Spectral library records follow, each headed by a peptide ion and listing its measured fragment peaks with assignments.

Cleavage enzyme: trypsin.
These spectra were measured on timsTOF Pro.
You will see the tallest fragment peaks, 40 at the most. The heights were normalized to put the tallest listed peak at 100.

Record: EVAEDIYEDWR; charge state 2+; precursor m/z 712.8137
<pre>
x=229.116 int=10 label=b2
x=271.142 int=7
x=274.113 int=8
x=316.111 int=17 label=int AED
x=346.172 int=8
x=361.197 int=28 label=y2
x=403.149 int=8
x=411.183 int=7 label=b4-H2O
x=429.196 int=10 label=b4
x=476.222 int=14 label=y3
x=480.208 int=7
x=526.208 int=14 label=b5-H2O
x=544.217 int=18 label=b5
x=590.243 int=9 label=y9-NH3²⁺
x=599.737 int=7
x=605.226 int=7
x=605.264 int=38 label=y4
x=611.789 int=9
x=647.291 int=7
x=648.785 int=7
x=651.172 int=7
x=672.309 int=9
x=705.798 int=10
x=764.360 int=7
x=768.327 int=100 label=y5
x=853.439 int=8
x=871.432 int=11
x=881.410 int=31 label=y6
x=882.394 int=7
x=933.442 int=9
x=964.369 int=9
x=965.385 int=8
x=979.430 int=8
x=996.437 int=48 label=y7
x=1077.457 int=17
x=1125.462 int=20
x=1126.487 int=7
x=1135.437 int=8
x=1196.515 int=60 label=y9
x=1224.518 int=9
</pre>
Match confidence: secure

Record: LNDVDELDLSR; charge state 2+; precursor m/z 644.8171
<pre>
x=245.157 int=11
x=327.132 int=11
x=343.161 int=32 label=b3
x=375.232 int=18 label=y3
x=383.161 int=11
x=385.128 int=12
x=388.032 int=10
x=397.198 int=10
x=397.212 int=11
x=414.236 int=12
x=427.152 int=10
x=446.268 int=13
x=490.258 int=25 label=y4
x=498.190 int=10
x=520.688 int=10
x=523.655 int=11
x=558.703 int=11
x=566.596 int=11
x=568.253 int=13
x=570.707 int=20
x=582.213 int=10
x=586.269 int=14
x=601.731 int=11
x=602.725 int=10
x=603.340 int=35 label=y5
x=605.722 int=17
x=614.227 int=21
x=623.231 int=13
x=623.737 int=18
x=623.790 int=15
x=624.724 int=14
x=707.259 int=11
x=720.366 int=11
x=723.849 int=11
x=732.377 int=33 label=y6
x=847.405 int=100 label=y7
x=946.469 int=32 label=y8
x=1061.500 int=44 label=y9
x=1063.515 int=17
x=1176.550 int=26
</pre>
Match confidence: secure

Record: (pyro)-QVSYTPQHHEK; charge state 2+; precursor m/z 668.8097
<pre>
x=237.124 int=11
x=247.129 int=10
x=254.146 int=11
x=276.151 int=12 label=y2
x=298.137 int=10 label=b3
x=388.195 int=11 label=y6²⁺
x=422.172 int=10
x=429.711 int=12 label=y7-H2O²⁺
x=434.216 int=13
x=438.712 int=11 label=y7²⁺
x=462.203 int=18
x=518.216 int=10
x=518.245 int=11
x=520.245 int=15 label=y8²⁺
x=537.278 int=11
x=540.800 int=10
x=541.305 int=42
x=550.263 int=10 label=y4
x=562.242 int=29 label=b5
x=563.756 int=14 label=y9²⁺
x=564.767 int=11
x=576.328 int=11
x=576.822 int=10
x=602.819 int=10
x=603.321 int=12
x=606.785 int=13
x=647.336 int=11
x=649.332 int=14
x=660.342 int=24
x=670.837 int=28
x=685.356 int=23
x=686.354 int=33
x=730.314 int=11
x=759.363 int=11
x=775.374 int=100 label=y6
x=776.363 int=11
x=778.382 int=10
x=876.415 int=39 label=y7
x=1066.529 int=11
x=1083.519 int=10
</pre>
Match confidence: secure